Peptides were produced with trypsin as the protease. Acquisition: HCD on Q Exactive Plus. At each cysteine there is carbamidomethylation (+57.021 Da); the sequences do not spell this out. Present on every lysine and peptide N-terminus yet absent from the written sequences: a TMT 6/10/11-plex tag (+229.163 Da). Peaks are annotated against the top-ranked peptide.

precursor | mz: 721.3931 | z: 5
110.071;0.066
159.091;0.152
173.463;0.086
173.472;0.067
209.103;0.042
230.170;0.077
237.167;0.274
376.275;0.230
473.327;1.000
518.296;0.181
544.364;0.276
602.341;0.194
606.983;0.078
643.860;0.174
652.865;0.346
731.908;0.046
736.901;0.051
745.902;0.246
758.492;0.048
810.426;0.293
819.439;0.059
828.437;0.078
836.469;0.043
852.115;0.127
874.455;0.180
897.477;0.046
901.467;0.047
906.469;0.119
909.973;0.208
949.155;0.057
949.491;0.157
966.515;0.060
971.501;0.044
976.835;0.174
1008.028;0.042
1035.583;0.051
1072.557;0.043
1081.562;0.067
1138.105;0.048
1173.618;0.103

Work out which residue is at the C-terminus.
K, lysine.

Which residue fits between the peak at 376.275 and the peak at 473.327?
Here the gap is 97.052, a match for proline (P) with its residue mass of 97.053.

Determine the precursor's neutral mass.
Using (m/z − 1.00728) × 5, the mass is 3601.929 Da.

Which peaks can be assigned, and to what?
y1 +K (376.275), y2 +P (473.327), y2++ (237.167), y3 +A (544.364), y5 +TL (758.492), y13++ (836.469), b5 (1035.583), b5++ (518.296), b7++ +PA (602.341), b8++ +T (652.865), b9++ +W (745.902), b10++ +E (810.426), b11++ +Q (874.455), b12++ +A (909.973), b13++ +L (966.515), b15++ +TE (1081.562), b16++ +I (1138.105), b17++ +A (1173.618), b18+++ +H (828.437), b19+++ +A (852.115), b20+++ +Y (906.469), b21+++ +Q (949.155), b8-H2O++ (643.860), b9-H2O++ (736.901), b12-NH3++ (901.467), b14-H2O++ (1008.028), b15-H2O++ (1072.557), int AH (209.103), immonium H (110.071), immonium W (159.091), tag ion (230.170), b21+++ isotope (949.491)

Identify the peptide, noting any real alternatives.
DGKFEPATWEQALTEIAHAYQTLAPK, 0.99

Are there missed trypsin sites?
1, located after K3.

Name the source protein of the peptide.
NADH-ubiquinone oxidoreductase 78 kDa subunit, mitochondrial (CTHT_0005960, G0RYA1, Chaetomium thermophilum), residues 322 to 347.

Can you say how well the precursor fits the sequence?
Theoretical m/z 721.3951; mass error -2.7 ppm.